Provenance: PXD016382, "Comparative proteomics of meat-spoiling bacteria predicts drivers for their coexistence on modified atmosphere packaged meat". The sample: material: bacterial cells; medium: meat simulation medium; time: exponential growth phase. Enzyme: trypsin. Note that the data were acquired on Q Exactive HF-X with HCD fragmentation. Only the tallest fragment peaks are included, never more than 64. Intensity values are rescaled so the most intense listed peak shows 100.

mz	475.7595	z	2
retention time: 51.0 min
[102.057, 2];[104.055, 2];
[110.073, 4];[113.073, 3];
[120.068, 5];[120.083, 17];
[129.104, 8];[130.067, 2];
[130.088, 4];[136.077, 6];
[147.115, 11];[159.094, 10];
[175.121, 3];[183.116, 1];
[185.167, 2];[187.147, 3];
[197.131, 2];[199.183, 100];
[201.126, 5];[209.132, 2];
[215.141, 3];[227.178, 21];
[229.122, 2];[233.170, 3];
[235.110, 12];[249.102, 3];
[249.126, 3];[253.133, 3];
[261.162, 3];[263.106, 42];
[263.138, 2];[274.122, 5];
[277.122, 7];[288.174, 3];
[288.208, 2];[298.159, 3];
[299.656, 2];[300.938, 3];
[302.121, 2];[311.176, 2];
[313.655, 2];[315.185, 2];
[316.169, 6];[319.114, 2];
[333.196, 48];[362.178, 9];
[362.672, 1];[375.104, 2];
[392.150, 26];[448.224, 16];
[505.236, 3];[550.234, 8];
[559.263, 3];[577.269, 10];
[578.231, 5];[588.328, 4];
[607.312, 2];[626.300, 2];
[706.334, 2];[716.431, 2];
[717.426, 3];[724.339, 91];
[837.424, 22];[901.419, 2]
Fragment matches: y1 at 147.12, y2 at 333.20, y3 at 448.22, y4 at 577.27, y5 at 724.34, y5++ at 362.67, y6 at 837.42, b2 at 227.18, y1-H2O at 129.10, y1-NH3 at 130.09, y2-H2O at 315.19, y2-NH3 at 316.17, y4-H2O at 559.26, y5-H2O at 706.33, a2 at 199.18, int(IF-CO) at 233.17, int(FE-CO) at 249.13, int(IF) at 261.16, int(FE) at 277.12, int(FED) at 392.15, int(IFED) at 505.24, int(FEDW) at 578.23, E immonium at 102.06, F immonium at 120.08, W immonium at 159.09
Candidates, best first: {"IIFEDWK": "high, 99%"}
Modified residues: none | Precursor error: +14.2 ppm | Explained intensity: 72%